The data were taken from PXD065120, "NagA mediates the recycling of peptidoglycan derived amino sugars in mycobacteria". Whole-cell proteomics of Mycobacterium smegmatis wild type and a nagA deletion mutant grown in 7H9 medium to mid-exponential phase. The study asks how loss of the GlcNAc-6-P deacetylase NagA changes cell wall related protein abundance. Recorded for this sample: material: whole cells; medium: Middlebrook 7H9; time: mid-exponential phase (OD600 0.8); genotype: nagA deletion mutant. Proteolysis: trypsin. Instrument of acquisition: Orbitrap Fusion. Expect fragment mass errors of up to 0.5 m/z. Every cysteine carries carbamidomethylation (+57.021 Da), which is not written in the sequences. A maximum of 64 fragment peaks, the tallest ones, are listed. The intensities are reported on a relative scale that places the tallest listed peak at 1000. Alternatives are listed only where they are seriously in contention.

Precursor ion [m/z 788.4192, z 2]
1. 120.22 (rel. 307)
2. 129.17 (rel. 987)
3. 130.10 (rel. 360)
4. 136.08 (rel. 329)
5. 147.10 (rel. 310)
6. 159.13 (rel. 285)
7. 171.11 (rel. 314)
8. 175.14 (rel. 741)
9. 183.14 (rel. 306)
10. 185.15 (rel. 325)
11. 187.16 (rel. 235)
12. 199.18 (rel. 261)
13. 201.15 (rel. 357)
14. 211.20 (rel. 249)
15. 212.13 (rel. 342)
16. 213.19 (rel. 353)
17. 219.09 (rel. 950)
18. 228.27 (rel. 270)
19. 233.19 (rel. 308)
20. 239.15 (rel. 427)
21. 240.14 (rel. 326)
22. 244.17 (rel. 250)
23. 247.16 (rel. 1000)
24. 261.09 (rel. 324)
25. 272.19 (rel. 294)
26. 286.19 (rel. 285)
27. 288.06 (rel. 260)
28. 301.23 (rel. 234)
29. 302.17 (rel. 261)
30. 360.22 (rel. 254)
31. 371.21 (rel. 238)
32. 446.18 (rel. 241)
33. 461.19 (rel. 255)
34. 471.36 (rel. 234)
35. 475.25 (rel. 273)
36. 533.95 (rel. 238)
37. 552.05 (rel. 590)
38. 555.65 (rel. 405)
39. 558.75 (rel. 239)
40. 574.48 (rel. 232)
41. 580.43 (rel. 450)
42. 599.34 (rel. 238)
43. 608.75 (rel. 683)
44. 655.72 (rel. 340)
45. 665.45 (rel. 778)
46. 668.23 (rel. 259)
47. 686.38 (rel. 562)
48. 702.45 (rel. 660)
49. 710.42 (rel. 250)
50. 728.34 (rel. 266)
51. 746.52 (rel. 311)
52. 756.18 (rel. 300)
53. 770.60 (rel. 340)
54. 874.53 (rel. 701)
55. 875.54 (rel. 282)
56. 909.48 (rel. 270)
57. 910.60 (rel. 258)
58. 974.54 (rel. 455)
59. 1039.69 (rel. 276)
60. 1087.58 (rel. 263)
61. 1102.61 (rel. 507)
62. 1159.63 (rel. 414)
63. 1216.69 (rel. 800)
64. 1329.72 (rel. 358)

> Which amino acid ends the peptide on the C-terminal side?
It is lysine (K).

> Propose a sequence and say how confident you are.
FVLGGPMGDAGLTGRK
Reliability: 0.99

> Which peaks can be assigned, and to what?
y1-H2O: 129.17
y1: 147.10
a2: 219.09
b2: 247.16
y2-NH3: 286.19
y3 or b3: 360.22
y4: 461.19
y11(2+): 552.05
y5: 574.48
y12(2+): 580.43
y13(2+): 608.75
y14(2+): 665.45
y7 or b7: 702.45
y9: 874.53
y9+i: 875.54
a12: 1087.58
y11: 1102.61
y12: 1159.63
y13: 1216.69
y14: 1329.72

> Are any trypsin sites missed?
n = 1; after R15.

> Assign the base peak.
The identity of the m/z 247.16 peak is b2: the first 2 residues (FV), charge 1+.

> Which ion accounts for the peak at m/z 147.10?
Assignment for m/z 147.10: y1, i.e. the last residue (K), charge 1+.